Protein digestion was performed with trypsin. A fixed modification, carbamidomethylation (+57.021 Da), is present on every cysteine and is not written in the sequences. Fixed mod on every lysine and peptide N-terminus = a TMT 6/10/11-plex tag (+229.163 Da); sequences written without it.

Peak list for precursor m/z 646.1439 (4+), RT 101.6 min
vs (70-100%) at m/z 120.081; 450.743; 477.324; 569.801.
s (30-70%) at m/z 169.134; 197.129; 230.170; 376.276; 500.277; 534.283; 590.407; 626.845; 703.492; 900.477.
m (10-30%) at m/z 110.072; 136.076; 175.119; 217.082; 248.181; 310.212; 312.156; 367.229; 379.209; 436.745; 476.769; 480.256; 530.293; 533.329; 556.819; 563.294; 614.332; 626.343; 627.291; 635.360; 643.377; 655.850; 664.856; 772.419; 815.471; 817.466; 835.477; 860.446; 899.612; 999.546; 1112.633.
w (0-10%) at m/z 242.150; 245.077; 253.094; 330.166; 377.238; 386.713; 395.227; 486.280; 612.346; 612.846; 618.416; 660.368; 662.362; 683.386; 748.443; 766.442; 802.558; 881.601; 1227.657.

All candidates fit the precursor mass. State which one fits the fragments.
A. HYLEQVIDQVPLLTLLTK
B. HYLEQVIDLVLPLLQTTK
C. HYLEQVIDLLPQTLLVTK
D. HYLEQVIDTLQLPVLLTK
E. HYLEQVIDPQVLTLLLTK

D

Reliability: 0.99
Fragment assignments: 110.072 is imm. H; 136.076 is imm. Y; 169.134 is internal PV-CO; 197.129 is internal PV; 217.082 is internal DT; 230.170 is tag ion; 242.150 is internal LQ; 310.212 is internal LPV; 312.156 is internal IDT-H2O; 330.166 is internal IDT; 367.229 is b1; 376.276 is y1; 386.713 is b4²⁺; 450.743 is b5²⁺; 477.324 is y2; 500.277 is b6²⁺; 530.293 is b2; 556.819 is b7²⁺; 590.407 is y3; 614.332 is b8²⁺; 618.416 is y9-H2O²⁺; 643.377 is b3; 655.850 is b9-H2O²⁺; 664.856 is b9²⁺; 703.492 is y4; 772.419 is b4; 802.558 is y5; 881.601 is y6-H2O; 899.612 is y6; 900.477 is b5; 999.546 is b6; 1112.633 is b7; 1227.657 is b8
Probable co-eluting peptide: EITLEHDALLVFDEVM[Oxidation]TGFR (4+, m/z 645.84): 175.119 is y1; 379.209 is y3; 480.256 is y4; 627.291 is y5; 815.471 is b5